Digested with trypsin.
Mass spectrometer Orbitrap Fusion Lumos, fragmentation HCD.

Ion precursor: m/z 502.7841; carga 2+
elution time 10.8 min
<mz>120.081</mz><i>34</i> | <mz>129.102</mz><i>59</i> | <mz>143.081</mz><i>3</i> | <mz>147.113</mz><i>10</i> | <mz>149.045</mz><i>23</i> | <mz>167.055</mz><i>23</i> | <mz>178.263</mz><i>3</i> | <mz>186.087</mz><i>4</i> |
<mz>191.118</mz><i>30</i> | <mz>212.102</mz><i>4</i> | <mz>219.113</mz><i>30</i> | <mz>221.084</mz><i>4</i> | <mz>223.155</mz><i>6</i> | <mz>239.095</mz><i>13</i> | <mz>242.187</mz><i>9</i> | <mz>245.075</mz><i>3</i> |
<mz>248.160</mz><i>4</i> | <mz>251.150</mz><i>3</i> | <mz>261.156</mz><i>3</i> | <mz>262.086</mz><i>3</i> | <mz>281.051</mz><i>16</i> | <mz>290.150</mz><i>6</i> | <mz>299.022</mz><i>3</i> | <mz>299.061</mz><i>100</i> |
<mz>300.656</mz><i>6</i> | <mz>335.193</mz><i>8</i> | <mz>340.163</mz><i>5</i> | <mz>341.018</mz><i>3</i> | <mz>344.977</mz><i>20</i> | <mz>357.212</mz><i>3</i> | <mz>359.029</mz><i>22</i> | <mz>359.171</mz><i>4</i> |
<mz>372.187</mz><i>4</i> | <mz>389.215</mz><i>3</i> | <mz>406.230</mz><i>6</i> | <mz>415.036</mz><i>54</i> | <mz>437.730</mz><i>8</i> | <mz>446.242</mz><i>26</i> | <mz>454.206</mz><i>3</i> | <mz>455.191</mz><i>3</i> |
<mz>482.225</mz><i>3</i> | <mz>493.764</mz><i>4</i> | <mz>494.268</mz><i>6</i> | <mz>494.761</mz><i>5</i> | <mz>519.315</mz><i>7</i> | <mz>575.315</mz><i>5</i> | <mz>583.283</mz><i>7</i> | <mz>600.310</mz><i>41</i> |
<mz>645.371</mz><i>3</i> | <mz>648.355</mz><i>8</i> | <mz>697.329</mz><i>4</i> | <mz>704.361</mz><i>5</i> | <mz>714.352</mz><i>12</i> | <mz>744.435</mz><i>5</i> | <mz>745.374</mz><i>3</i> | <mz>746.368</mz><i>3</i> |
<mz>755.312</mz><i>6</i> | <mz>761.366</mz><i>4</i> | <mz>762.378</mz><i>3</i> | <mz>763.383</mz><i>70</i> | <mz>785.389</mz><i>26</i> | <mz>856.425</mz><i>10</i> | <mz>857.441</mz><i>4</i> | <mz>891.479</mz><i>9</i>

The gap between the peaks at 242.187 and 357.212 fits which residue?
Between the peaks lies a gap of 115.025, matching aspartate (D), for which the residue mass is 115.027.

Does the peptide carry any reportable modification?
No, there is none to report.

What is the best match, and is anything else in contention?
LKDELASTK (high, 99%)

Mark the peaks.
y1 at 147.113 | y2 at 248.160 | y3 at 335.193 | y4 at 406.230 | y5 at 519.315 | y6 at 648.355 | y7 at 763.383 | y8 at 891.479 | y8^2 at 446.242 | b2 at 242.187 | b3 at 357.212 | y1-18 at 129.102 | y7-18 at 745.374 | y8-17^2 at 437.730 | precursor-17^2 at 494.268
Apparently also in the isolation window: FAANPNQNK/2 at m/z 502.25, with b2 at 219.113 | y2 at 261.156 | b3 at 290.150 | y3 at 389.215 | y5 at 600.310 | y6 at 714.352 | y7 at 785.389 | y8 at 856.425